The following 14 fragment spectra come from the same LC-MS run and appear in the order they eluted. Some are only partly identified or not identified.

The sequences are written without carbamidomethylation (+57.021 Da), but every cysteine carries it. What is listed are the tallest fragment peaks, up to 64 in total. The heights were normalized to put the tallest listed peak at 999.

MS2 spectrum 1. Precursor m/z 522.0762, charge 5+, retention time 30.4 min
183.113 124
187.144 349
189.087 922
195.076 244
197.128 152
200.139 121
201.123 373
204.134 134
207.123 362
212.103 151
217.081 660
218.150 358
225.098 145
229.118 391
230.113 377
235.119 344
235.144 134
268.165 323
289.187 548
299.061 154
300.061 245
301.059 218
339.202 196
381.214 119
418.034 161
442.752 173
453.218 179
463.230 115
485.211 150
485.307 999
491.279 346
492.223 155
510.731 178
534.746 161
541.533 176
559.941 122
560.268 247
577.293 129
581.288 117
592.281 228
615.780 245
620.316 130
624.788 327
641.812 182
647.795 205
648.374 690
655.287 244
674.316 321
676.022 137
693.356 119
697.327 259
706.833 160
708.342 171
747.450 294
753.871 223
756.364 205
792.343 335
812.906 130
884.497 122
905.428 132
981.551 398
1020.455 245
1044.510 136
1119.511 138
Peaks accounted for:
- y2 +AK, 218.150
- y3 +A, 289.187
- y5 +PV, 485.307
- y6 +Y, 648.374
- y8 +HV, 884.497
- y8++, 442.752
- y9 +P, 981.551
- y9++, 491.279
- b2 +TQ, 230.113
- b12++, 706.833
- b13++ +V, 756.364
- b14++ +I, 812.906
- b16+++ +PH, 620.316
- y2-H2O, 200.139
- y2-NH3, 201.123
- b2-H2O, 212.103
- internal PVA, 268.165
- internal PVAA, 339.202
Sequence: TQTIHSTYSHQQVIPHVYPVAAK as its M+1 isotope - fairly high, 90%
Chemical formula: C118H181N33O34

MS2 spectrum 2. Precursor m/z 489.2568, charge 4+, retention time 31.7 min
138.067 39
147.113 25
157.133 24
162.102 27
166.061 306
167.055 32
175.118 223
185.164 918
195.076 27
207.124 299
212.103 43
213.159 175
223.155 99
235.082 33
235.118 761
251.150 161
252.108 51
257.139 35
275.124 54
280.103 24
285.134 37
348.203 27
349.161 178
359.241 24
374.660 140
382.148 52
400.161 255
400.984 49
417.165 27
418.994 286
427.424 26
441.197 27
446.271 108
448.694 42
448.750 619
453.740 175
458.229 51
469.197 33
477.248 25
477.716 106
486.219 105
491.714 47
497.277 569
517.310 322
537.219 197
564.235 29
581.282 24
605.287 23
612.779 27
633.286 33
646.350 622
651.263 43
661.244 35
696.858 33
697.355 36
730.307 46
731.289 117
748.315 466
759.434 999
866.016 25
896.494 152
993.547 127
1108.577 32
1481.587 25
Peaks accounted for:
- y1 +R, 175.118
- y3 +AL, 359.241
- y4 +S, 446.271
- y5 +A, 517.310
- y6 +E, 646.350
- y7 +L, 759.434
- y8 +H, 896.494
- y8++, 448.750
- y9 +P, 993.547
- y9++, 497.277
- y10 +D, 1108.577
- y12++ +HF, 696.858
- b2 +LV, 213.159
- a2, 185.164
- internal PH-CO, 207.124
- internal PN, 212.103
- internal HL-CO, 223.155
- internal PH, 235.118
- internal HL, 251.150
- internal NH, 252.108
- internal HF-CO, 257.139
- internal HH, 275.124
- internal HF, 285.134
- internal PHL, 348.203
- internal PNH, 349.161
- internal HFD, 400.161
- internal PHLE, 477.248
- internal PNHH, 486.219
- internal HHFD, 537.219
- internal PNHHF, 633.286
- internal PNHHFD, 748.315
- y12++ isotope, 697.355
Sequence: LVPNHHFDPHLEASALR as its M+1 isotope - fairly high, 90%
Chemical formula: C88H133N27O24

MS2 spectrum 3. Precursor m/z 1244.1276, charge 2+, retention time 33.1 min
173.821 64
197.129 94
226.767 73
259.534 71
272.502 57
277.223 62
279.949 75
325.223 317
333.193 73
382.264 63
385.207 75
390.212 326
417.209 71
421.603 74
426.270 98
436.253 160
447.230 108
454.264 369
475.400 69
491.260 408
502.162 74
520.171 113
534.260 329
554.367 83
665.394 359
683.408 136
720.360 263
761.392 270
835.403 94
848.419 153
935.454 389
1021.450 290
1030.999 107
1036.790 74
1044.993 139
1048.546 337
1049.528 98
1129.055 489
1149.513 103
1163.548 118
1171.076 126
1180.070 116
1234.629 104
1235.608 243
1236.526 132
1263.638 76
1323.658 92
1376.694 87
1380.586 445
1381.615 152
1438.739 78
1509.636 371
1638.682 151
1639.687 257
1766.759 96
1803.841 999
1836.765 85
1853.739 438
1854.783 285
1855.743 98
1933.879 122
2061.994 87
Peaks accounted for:
- y2 +WK, 333.193
- y3 +G, 390.212
- y4 +T, 491.260
- y8, 761.392
- y9 +S, 848.419
- y10 +S, 935.454
- y11 +I, 1048.546
- y12 +D, 1163.548
- y14 +NV, 1376.694
- y18, 1803.841
- y20++ +KE, 1030.999
- y22++ +PV, 1129.055
- b4, 426.270
- b5 +K, 554.367
- b6 +E, 683.408
- b13, 1438.739
- y23-NH3++, 1171.076
- b6-H2O, 665.394
- p-H2O++, 1234.629
- internal PV, 197.129
- internal PVK, 325.223
- internal PVKE, 454.264
Sequence: KTPVKEPNSENVDISSGGGVTGWK as its M+1 isotope - fairly high, 90%
Chemical formula: C107H172N30O38

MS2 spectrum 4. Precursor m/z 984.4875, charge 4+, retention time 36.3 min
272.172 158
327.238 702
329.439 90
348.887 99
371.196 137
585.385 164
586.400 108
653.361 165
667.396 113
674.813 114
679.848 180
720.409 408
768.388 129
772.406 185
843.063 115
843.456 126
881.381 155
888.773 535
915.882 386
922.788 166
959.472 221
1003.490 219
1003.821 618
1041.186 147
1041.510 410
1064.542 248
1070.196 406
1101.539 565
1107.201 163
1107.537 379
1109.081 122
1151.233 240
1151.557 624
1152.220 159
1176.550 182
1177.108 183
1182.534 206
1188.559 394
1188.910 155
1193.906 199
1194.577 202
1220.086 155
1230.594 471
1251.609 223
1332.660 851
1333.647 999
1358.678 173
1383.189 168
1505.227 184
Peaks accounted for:
- y2 +PR, 272.172
- y5 +KGK, 585.385
- y7 +EE, 843.456
- y9 +EE, 1101.539
- y10 +E, 1230.594
- y11 +K, 1358.678
- y11++, 679.848
- y18++, 1064.542
- y21++ +SHS, 1220.086
- y23++ +PQ, 1332.660
- y23+++, 888.773
- y24++ +T, 1383.189
- y26+++ +DQ, 1003.490
- y27+++ +L, 1041.186
- y28+++ +S, 1070.196
- y31+++ +ENQ, 1193.906
- b10, 1041.510
- b11-H2O, 1151.557
- y26+++ isotope, 1003.821
Sequence: LAGIENQSLDQTPQSHSSEQIQAIKEEEEEKGKPR as its M+1 isotope - low, 40%; LAGIENQSLDQ(deam)TPQSHSSEQIQAIKEEEEEKGKPR - very low, 30%; LAGIEN(deam)QSLDQTPQSHSSEQIQAIKEEEEEKGKPR - very low, 10%; LAGIENQ(deam)SLDQTPQSHSSEQIQAIKEEEEEKGKPR - very low, 5%

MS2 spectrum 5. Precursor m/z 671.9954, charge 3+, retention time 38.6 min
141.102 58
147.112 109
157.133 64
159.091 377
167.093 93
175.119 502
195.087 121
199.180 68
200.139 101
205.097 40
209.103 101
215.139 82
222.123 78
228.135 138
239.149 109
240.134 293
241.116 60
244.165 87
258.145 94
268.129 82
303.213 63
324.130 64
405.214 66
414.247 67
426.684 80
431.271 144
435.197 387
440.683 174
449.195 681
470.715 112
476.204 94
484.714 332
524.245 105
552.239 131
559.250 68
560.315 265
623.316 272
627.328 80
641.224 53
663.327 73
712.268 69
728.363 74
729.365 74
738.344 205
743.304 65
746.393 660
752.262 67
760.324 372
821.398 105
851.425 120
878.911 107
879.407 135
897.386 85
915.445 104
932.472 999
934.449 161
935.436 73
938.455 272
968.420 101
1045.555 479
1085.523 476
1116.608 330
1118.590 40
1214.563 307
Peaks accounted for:
- y1 +R, 175.119
- y2 +K, 303.213
- y3 +Q, 431.271
- y4 +E, 560.315
- y5 +W, 746.393
- y6 +W, 932.472
- y7 +I, 1045.555
- y9++ +HA, 627.328
- y11++ +SD, 728.363
- y12++ +W, 821.398
- y13++ +D, 878.911
- b6, 760.324
- b7 +H, 897.386
- b7++, 449.195
- b8 +A, 968.420
- b8++, 484.714
- y3-NH3, 414.247
- y5-NH3, 729.365
- y6-NH3, 915.445
- b2-H2O, 239.149
- b2-NH3, 240.134
- b6-NH3, 743.304
- b7-NH3++, 440.683
- b8-NH3++, 476.204
- internal HA, 209.103
- internal DHA, 324.130
- immonium W, 159.091
- y13++ isotope, 879.407
Sequence: KQDWSDHAIWWEQKR as its M+1 isotope - fairly high, 90%
Chemical formula: C92H129N27O25
Probably co-isolated: KEFSIDVGYER/2 at m/z 671.83, with b2 258.145, b3 405.214, y4 524.245, y5 623.316, y6 738.344, y7 851.425, y8 938.455, y9 1085.523, y10 1214.563

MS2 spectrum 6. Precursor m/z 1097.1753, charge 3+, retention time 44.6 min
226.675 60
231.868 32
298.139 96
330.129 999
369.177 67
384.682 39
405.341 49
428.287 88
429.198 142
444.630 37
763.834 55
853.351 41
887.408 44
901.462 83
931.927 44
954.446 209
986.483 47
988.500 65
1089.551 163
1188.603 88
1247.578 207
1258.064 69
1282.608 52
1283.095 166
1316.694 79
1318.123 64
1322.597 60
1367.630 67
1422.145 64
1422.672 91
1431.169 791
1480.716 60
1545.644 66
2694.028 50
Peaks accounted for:
- y8, 901.462
- y9 +S, 988.500
- y10 +T, 1089.551
- y11 +V, 1188.603
- y12 +K, 1316.694
- y23++, 1282.608
- y24++ +A, 1318.123
- y26++ +PE, 1431.169
- y27++ +V, 1480.716
- b3 +(ac)-SAE, 330.129
- b4 +V, 429.198
- y26-H2O++, 1422.145
- y26-NH3++, 1422.672
- internal PEA, 298.139
- internal PEAA, 369.177
Sequence: (ac)-SAEVPEAASAEEQKEMEDKVTSPEKAEEAK - fairly high, 90%
Chemical formula: C136H221N35O57S

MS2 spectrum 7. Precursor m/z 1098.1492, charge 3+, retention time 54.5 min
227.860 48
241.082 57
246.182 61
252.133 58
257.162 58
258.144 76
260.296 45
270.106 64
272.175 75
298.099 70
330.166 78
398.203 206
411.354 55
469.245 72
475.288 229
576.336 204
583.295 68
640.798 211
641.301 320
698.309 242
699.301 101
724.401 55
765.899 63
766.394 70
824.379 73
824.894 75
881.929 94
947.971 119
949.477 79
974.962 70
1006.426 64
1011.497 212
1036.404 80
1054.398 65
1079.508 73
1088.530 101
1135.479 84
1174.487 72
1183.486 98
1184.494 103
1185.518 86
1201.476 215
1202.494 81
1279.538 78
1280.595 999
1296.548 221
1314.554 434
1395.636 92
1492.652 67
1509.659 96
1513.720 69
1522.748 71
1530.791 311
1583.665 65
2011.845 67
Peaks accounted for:
- y4, 475.288
- y5 +T, 576.336
- y8 +CQF, 1011.497
- y11 +PGD, 1280.595
- y11++, 640.798
- y12 +D, 1395.636
- y12++, 698.309
- y13 +N, 1509.659
- b10, 1054.398
- b11 +F, 1201.476
- b12 +L, 1314.554
- b19, 2011.845
- b19++, 1006.426
- y2-H2O, 257.162
- y2-NH3, 258.144
- y13-NH3, 1492.652
- b2-H2O, 241.082
- b3-H2O, 298.099
- b10-H2O, 1036.404
- b11-H2O, 1183.486
- b12-H2O, 1296.548
- internal DPG, 270.106
- internal PTAQ, 398.203
- y11++ isotope, 641.301
- b11-H2O isotope, 1184.494
Sequence: EEGASEEGQHFLPTAQANDPGDCQFTSIQK as its M+1 isotope - medium, 65%; EEGASEEGQHFLPTAQ(deam)ANDPGDCQFTSIQK - very low, 20%; something unlisted - very low, 15%
The extra dalton could be deamidation or an isotope peak.

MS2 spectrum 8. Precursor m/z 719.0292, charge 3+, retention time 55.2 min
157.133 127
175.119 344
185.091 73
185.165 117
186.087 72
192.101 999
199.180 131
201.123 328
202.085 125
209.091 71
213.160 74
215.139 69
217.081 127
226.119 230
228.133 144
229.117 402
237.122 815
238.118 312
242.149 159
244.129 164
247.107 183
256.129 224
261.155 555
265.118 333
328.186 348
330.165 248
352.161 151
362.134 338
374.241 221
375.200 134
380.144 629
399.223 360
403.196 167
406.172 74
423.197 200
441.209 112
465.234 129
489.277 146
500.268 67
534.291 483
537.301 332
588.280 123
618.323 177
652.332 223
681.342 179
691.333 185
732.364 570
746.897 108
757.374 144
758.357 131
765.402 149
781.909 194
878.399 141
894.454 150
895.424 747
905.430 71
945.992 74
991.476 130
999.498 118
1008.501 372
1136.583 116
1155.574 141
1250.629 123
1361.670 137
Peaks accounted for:
- y2 +NK, 261.155
- y3 +L, 374.241
- y4 +Y, 537.301
- y5 +D, 652.332
- y6 +I, 765.402
- y7 +E, 894.454
- y8 +N, 1008.501
- y9 +K, 1136.583
- y10 +N, 1250.629
- y12++ +IQ(deam), 746.897
- y16++, 945.992
- b2 +YT, 265.118
- b3 +D, 380.144
- y2-NH3, 244.129
- y8-NH3, 991.476
- y11-H2O, 1361.670
- y11-H2O++, 681.342
- b2-H2O, 247.107
- b3-H2O, 362.134
- a2, 237.122
- internal DLV, 328.186
- internal TDL, 330.165
- internal DLVA, 399.223
Sequence: YTDLVAIQ(deam)NKNEIDYLNK - low, 60%; YTDLVAIQNKNEIDYLNK as its M+1 isotope - very low, 20%; YTDLVAIQN(deam)KNEIDYLNK - very low, 10%

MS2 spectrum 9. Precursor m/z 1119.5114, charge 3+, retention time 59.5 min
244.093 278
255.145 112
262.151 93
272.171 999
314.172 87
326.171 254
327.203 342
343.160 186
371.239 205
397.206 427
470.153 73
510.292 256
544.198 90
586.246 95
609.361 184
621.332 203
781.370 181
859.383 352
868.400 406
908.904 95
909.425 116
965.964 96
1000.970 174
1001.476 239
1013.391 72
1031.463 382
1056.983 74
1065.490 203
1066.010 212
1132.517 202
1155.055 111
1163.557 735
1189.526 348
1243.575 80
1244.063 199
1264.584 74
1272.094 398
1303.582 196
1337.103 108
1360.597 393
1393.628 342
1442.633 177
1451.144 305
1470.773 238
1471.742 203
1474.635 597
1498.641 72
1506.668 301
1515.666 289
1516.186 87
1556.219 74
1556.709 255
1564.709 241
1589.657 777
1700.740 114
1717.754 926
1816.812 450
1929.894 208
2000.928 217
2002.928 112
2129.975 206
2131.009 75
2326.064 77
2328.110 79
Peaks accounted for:
- y2 +PR, 272.171
- y3 +V, 371.239
- y5 +SY, 621.332
- y6 +C, 781.370
- y7 +S, 868.400
- y8 +Y, 1031.463
- y9 +T, 1132.517
- y10 +G, 1189.526
- y11 +N, 1303.582
- y12 +G, 1360.597
- y13 +N, 1474.635
- y14 +D, 1589.657
- y15 +K, 1717.754
- y15++, 859.383
- y16 +V, 1816.812
- y16++, 908.904
- y17 +L, 1929.894
- y18 +A, 2000.928
- y18++, 1000.970
- y19 +E, 2129.975
- y19++, 1065.490
- y21++ +PV, 1163.557
- y22++ +C, 1243.575
- y23++ +G, 1272.094
- y25++ +NE, 1393.628
- y26++ +D, 1451.144
- y28++ +VQ, 1564.709
- b3 +VQV, 327.203
- y2-NH3, 255.145
- y15-NH3, 1700.740
- y19-NH3++, 1056.983
- y21-NH3++, 1155.055
- y26-NH3++, 1442.633
- y27-NH3++, 1506.668
- y28-NH3++, 1556.219
- b9-NH3, 1013.391
- internal QD, 244.093
- internal EAL, 314.172
- internal PVE, 326.171
- internal VQD, 343.160
- internal PVEA, 397.206
- internal PVEAL, 510.292
- internal PVEALV, 609.361
- y18++ isotope, 1001.476
- y28-NH3++ isotope, 1556.709
Sequence: VQVQDNEGCPVEALVKDNGNGTYSCSYVPR as its M+1 isotope - medium, 70%; VQVQ(deam)DNEGCPVEALVKDNGNGTYSCSYVPR - very low, 15%

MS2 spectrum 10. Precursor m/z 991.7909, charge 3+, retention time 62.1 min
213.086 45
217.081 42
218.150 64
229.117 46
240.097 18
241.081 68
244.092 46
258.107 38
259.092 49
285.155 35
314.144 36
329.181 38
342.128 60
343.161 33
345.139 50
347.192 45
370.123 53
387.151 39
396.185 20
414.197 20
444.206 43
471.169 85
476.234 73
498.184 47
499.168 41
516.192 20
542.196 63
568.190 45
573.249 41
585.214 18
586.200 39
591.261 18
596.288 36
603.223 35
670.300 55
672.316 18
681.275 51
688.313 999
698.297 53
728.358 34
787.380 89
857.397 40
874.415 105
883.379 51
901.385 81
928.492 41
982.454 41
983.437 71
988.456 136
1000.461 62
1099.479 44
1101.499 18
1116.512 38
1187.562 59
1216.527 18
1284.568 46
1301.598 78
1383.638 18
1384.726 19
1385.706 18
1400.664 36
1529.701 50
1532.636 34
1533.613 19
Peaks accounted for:
- y2 +AK, 218.150
- y3 +E, 347.192
- y4 +E, 476.234
- y5 +D, 591.261
- y6 +P, 688.313
- y7 +V, 787.380
- y8 +S, 874.415
- y9 +N, 988.456
- y10 +Q, 1116.512
- y11 +A, 1187.562
- y12 +N, 1301.598
- y13 +V, 1400.664
- y14 +E, 1529.701
- b2 +QE, 258.107
- b3 +E, 387.151
- b4 +E, 516.192
- b5 +S, 603.223
- b8 +LGQ, 901.385
- b9 +V, 1000.461
- b10 +T, 1101.499
- b11 +D, 1216.527
- y3-H2O, 329.181
- y5-H2O, 573.249
- y6-H2O, 670.300
- y8-NH3, 857.397
- y10-NH3, 1099.479
- y12-NH3, 1284.568
- y13-NH3, 1383.638
- b2-H2O, 240.097
- b2-NH3, 241.081
- b3-NH3, 370.123
- b4-H2O, 498.184
- b4-NH3, 499.168
- b5-H2O, 585.214
- b5-NH3, 586.200
- b6-H2O, 698.297
- b8-H2O, 883.379
- b9-H2O, 982.454
- b9-NH3, 983.437
- internal PD, 213.086
- internal ES, 217.081
- internal VE, 229.117
- internal DQ, 244.092
- internal EE, 259.092
- internal GQV, 285.155
- internal NAQ, 314.144
- internal PDE, 342.128
- internal DQV, 343.161
- internal TDQ, 345.139
- internal EVNA, 414.197
- internal QVTD, 444.206
- internal PDEE, 471.169
Sequence: QEEESLGQVTDQVEVNAQNSVPDEEAK as its M+1 isotope - fairly high, 90%
Chemical formula: C121H194N34O53

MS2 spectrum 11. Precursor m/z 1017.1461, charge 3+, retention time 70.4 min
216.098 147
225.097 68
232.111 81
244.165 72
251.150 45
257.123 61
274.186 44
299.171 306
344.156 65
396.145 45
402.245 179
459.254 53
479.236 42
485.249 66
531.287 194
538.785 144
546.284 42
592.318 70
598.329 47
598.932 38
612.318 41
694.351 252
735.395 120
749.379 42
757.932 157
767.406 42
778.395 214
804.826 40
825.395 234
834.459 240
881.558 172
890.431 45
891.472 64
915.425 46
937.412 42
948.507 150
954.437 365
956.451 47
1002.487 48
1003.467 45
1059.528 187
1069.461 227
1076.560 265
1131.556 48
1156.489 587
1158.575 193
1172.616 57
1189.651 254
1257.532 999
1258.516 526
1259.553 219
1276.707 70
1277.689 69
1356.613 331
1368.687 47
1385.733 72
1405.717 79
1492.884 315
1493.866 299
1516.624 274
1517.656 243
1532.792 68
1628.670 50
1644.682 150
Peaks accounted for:
- y2 +VR, 274.186
- y3 +Q, 402.245
- y4 +E, 531.287
- y5 +Y, 694.351
- y6 +M, 825.395
- y7 +E, 954.437
- y8 +D, 1069.461
- y9 +S, 1156.489
- y10 +T, 1257.532
- y11 +V, 1356.613
- y12 +C, 1516.624
- y13 +Q, 1644.682
- b3 +NAL, 299.171
- b4 +W, 485.249
- b5 +L, 598.329
- b6 +H, 735.395
- b7 +V, 834.459
- b8 +N, 948.507
- b9 +Q, 1076.560
- b9++, 538.785
- b10 +L, 1189.651
- b13 +SQQ, 1532.792
- y7-NH3, 937.412
- b9-NH3, 1059.528
- b10-NH3, 1172.616
- internal SQ, 216.098
- internal LH, 251.150
- internal QQ, 257.123
- internal SQQ, 344.156
- internal HVNQ, 479.236
Sequence: NALWLHVNQLSQQCVTSDEMYEQVR as its M+1 isotope - fairly high, 90%
Chemical formula: C130H202N38O43S2

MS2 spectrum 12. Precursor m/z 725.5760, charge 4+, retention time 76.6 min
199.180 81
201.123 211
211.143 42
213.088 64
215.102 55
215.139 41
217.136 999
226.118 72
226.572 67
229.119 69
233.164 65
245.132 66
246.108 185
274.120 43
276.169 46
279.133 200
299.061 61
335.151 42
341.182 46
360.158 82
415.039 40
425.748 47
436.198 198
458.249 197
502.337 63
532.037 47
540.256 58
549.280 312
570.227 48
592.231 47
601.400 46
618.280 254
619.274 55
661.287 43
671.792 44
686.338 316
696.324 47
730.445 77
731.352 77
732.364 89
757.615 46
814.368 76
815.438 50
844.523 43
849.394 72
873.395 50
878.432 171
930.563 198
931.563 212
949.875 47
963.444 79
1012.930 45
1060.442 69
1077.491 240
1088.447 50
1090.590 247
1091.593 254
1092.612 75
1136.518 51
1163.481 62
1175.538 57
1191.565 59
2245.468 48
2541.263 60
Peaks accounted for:
- y2 +CR, 335.151
- y3 +T, 436.198
- y4 +L, 549.280
- y5 +H, 686.338
- y6 +Y, 849.394
- y7 +N, 963.444
- y8 +N, 1077.491
- b2 +MI, 245.132
- b3 +D, 360.158
- b6 +VDS, 661.287
- a2, 217.136
Sequence: MIDVDSLTDKECDWLNNYHLTCR as its M+1 isotope - fairly high, 90%
Chemical formula: C122H188N34O42S3

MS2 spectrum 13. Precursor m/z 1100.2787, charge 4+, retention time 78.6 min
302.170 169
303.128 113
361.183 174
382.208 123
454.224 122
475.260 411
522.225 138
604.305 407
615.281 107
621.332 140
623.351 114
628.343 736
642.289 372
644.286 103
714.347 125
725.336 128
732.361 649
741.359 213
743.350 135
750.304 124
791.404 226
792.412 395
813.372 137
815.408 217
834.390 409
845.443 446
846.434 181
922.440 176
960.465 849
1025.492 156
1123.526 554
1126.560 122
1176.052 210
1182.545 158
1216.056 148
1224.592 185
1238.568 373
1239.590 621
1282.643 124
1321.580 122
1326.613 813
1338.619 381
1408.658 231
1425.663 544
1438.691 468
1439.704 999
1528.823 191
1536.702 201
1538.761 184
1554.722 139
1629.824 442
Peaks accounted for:
- y4, 475.260
- y5 +E, 604.305
- y6 +Q, 732.361
- y7 +L, 845.443
- y8 +D, 960.465
- y9 +Y, 1123.526
- y10 +T, 1224.592
- y11 +N, 1338.619
- y12 +S, 1425.663
- b3 +STL, 302.170
- b20+++, 741.359
- y6-H2O, 714.347
- y11-NH3, 1321.580
- y12-NH3, 1408.658
- y13-NH3, 1536.702
- internal SNT, 303.128
- internal QPGV, 382.208
- internal PGVQLQ, 623.351
Sequence: STLMDTLFNTKFEGEPATHTQPGVQLQSNTYDLQESNVR as its M+1 isotope - medium, 80%; something unlisted - very low, 20%

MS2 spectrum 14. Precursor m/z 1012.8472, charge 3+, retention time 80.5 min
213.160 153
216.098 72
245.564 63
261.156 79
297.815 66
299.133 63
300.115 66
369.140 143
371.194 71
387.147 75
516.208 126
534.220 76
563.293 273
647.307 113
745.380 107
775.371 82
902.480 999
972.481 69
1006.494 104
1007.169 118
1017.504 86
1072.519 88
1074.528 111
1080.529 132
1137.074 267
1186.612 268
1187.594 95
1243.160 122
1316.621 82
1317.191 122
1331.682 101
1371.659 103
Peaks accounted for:
- y5, 563.293
- y8 +PNK, 902.480
- y9 +D, 1017.504
- y10 +G, 1074.528
- y12 +EK, 1331.682
- y19++, 1080.529
- y20++ +L, 1137.074
- y21++ +V, 1186.612
- y22++ +L, 1243.160
- b2 +QS, 216.098
- b3-H2O, 299.133
- b3-NH3, 300.115
- b4-NH3, 387.147
- b5-NH3, 534.220
- b6-NH3, 647.307
- b7-H2O, 745.380
- p-H2O+++, 1006.494
- internal LV, 213.160
- internal LQE, 371.194
Sequence: QSTSFLVLQEILESEEKGDPNKPSGFR as its M+1 isotope - fairly high, 90%
Chemical formula: C133H211N35O46

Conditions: Taxonomy: Homo sapiens. Conditions of this sample: clinical group: rheumatoid arthritis; material: CD56+ NK cells; treatment: tocilizumab; time: 4 months; method: LC-MS/MS Q Exactive. Protease: trypsin. Fragmentation mode: HCD.